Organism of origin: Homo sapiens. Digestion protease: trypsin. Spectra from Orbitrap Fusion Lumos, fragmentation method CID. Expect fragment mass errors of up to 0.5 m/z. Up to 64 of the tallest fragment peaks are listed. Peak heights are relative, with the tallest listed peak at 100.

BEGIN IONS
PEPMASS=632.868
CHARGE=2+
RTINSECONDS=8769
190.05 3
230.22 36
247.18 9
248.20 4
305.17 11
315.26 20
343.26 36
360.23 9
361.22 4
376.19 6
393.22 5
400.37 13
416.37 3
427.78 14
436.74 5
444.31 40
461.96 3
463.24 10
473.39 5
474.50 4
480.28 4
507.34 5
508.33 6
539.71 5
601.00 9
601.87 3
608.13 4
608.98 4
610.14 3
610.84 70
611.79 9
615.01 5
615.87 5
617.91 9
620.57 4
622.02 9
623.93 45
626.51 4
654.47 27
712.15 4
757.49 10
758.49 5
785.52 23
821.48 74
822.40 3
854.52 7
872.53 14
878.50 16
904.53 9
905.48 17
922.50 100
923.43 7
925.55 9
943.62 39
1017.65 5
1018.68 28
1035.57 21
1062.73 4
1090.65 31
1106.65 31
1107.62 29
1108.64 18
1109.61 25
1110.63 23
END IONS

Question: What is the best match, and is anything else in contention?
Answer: [+229.1629]-ITPLMSAFR [99%]

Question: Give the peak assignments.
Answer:
305.17 y2-NH3
315.26 a1
343.26 b1
376.19 y3-NH3
393.22 y3
416.37 a2
444.31 b2
461.96 y8++
463.24 y4-NH3
480.28 y4
623.93 precursor-H2O++
626.51 a4
654.47 b4
757.49 a5
785.52 b5
821.48 y7
822.40 y7 M+1
854.52 b6-H2O
872.53 b6
904.53 y8-H2O
905.48 y8-NH3
922.50 y8
923.43 y8 M+1
925.55 b7-H2O
943.62 b7
1062.73 a8
1090.65 b8

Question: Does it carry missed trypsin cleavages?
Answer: It has none.

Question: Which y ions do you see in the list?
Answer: y3, y4, y7 and y8.